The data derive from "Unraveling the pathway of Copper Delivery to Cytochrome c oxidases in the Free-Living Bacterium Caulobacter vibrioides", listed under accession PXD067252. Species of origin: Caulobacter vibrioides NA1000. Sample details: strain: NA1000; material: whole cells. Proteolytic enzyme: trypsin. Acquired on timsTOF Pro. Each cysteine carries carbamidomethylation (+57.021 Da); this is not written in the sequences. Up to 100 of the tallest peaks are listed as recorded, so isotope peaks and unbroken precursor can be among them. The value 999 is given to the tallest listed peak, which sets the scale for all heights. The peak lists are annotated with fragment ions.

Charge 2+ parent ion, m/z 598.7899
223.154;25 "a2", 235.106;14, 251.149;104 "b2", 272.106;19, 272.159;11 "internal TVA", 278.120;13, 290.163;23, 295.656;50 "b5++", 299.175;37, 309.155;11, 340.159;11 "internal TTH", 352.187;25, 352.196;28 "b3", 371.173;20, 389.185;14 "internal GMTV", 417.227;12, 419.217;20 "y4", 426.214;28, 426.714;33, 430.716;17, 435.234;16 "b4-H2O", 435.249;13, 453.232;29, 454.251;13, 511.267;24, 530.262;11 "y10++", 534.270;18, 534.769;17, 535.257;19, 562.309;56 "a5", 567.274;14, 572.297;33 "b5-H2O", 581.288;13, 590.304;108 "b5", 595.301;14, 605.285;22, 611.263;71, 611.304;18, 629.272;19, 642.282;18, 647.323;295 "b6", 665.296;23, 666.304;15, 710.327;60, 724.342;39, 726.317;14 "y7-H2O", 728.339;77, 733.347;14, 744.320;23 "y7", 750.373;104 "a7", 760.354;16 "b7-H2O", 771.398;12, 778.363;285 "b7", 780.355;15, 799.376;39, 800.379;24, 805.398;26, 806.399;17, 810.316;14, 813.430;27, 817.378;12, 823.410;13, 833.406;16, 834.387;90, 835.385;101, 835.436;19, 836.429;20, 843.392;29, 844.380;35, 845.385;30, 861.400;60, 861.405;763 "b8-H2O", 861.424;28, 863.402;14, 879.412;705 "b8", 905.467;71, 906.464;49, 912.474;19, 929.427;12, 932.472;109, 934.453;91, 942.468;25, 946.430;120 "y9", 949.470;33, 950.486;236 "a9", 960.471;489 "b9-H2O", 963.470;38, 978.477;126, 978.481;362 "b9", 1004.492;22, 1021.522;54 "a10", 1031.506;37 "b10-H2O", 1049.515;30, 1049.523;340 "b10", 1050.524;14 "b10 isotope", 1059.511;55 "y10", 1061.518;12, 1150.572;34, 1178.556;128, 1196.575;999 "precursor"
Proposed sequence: HLTTHGMTVAE (confident, 99%)
Precursor mass error: -0.3 ppm; Intensity explained: 71%; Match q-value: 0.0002; Protein's organism: Caulobacter vibrioides; Residues the ladder does not order: none